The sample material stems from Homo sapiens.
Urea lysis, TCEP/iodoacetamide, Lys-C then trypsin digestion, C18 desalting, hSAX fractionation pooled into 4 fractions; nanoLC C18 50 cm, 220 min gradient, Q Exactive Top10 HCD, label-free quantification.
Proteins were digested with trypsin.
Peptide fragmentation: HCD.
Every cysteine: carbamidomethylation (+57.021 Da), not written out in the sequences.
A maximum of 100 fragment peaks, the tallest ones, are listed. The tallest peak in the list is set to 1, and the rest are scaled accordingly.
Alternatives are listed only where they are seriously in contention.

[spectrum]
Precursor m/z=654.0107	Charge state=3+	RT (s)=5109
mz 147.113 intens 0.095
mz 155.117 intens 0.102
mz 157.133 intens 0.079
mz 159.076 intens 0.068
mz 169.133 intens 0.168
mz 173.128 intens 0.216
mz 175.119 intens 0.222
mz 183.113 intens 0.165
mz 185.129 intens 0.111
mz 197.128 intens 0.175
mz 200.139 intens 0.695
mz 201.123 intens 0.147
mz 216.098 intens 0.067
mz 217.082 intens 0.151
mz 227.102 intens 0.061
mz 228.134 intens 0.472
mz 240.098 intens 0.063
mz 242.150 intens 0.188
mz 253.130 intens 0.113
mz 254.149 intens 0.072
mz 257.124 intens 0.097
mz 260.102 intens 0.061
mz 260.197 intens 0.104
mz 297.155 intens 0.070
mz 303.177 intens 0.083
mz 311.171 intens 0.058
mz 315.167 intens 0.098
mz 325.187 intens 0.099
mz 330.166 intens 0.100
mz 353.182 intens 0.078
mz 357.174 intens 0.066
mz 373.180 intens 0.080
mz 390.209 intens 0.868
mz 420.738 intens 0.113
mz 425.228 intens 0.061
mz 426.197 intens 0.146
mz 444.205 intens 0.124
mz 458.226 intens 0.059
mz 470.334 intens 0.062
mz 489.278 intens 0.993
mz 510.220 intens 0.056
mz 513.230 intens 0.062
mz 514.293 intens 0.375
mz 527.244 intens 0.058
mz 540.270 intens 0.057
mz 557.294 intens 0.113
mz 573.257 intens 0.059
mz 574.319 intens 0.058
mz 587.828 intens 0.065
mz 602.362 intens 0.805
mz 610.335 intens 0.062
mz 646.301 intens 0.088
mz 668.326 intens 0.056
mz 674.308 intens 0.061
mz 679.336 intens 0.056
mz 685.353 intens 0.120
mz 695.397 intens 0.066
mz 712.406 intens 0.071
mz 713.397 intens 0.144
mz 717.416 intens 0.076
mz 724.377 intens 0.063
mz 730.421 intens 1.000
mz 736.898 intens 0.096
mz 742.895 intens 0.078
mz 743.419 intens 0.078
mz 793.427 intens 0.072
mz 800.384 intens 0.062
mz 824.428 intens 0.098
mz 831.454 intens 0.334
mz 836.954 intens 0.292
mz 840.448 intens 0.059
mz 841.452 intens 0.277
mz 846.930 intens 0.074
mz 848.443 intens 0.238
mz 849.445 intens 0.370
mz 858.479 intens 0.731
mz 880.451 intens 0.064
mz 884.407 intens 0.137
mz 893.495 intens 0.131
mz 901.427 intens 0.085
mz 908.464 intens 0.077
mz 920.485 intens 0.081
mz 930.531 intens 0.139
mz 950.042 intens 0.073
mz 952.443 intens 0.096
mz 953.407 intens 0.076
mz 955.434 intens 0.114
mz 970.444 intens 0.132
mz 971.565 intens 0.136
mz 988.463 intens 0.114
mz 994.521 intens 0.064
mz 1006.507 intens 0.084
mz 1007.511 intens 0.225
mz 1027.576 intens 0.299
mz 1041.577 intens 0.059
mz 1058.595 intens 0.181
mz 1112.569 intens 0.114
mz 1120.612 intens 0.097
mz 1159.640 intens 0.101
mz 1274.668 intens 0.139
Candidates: {"NLSELQDTSLQQLVSQR selected as M+1": "fairly high, 90%"}
Elemental formula: C81H139N25O31 | Calculated monoisotopic mass: 1958.0069 Da | Explained intensity: 60% | Bonds covered: 15 of 16 | Taxon: Homo sapiens | Measured neutral mass: 1959.010 Da (M+1 peak)
What each peak is:
173.128  internal LS-CO
175.119  y1+
183.113  internal LS-H2O
200.139  a2+
201.123  internal LS
216.098  internal SQ
217.082  internal SE
228.134  b2+
242.150  internal LQ
257.124  internal QQ
297.155  b3-H2O+
303.177  y2+
315.167  b3+
330.166  internal LSE
357.174  internal LQD
373.180  y3-NH3+
390.209  y3+
420.738  y7-H2O++
426.197  b4-H2O+
444.205  b4+
458.226  internal SELQ
489.278  y4+
540.270  b5-NH3+
557.294  b5+
602.362  y5+
668.326  b6-NH3+
685.353  b6+
712.406  y6-H2O+
713.397  y6-NH3+
730.421  y6+
800.384  b7+
841.452  y7-NH3+
858.479  y7+
884.407  b8-NH3+
901.427  b8+
970.444  b9-H2O+
971.565  y8+
988.463  b9+
1041.577  y9-NH3+
1058.595  y9+
1159.640  y10+
1274.668  y11+